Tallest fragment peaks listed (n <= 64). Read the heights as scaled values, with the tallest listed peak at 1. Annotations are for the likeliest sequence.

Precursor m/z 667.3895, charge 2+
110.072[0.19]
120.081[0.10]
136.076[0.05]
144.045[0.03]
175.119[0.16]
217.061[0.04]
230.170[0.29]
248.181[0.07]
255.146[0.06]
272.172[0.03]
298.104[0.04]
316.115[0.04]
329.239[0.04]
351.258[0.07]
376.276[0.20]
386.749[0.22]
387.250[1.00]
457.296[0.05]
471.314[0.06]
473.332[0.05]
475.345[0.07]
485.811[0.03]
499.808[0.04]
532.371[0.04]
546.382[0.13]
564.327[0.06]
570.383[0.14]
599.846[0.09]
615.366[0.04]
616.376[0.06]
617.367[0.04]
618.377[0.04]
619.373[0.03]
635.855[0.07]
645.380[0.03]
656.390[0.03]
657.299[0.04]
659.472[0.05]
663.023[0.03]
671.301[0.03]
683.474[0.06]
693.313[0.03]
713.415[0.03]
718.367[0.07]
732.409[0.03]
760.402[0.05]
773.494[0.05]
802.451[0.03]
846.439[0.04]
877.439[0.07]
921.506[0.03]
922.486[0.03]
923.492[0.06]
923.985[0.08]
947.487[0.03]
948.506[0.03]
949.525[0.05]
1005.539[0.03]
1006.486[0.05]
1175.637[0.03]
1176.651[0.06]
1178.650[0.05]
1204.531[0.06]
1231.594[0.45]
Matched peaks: 175.119 y_1 +R; 272.172 y_2 +P; 802.451 b_6; 949.525 b_7 +F; 255.146 y_2-NH3; 120.081 imm(F); 230.170 tag ion
Rank 1: [TMT6plex]-GVSETVFLPR, probability 0.70 / [TMT6plex]-VGSETVFLPR, probability 0.20
The peaks leave doubt about the order of one residue pair.
Observed mass: 1332.764 Da

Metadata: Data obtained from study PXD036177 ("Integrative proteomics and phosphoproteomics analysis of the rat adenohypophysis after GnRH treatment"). Sample from Rattus norvegicus. Sample conditions: material: adenohypophysis; multiplexed conditions: negative control and GnRH (gonadorelin) treated. Cleaved with trypsin. Setup: Q Exactive HF, HCD.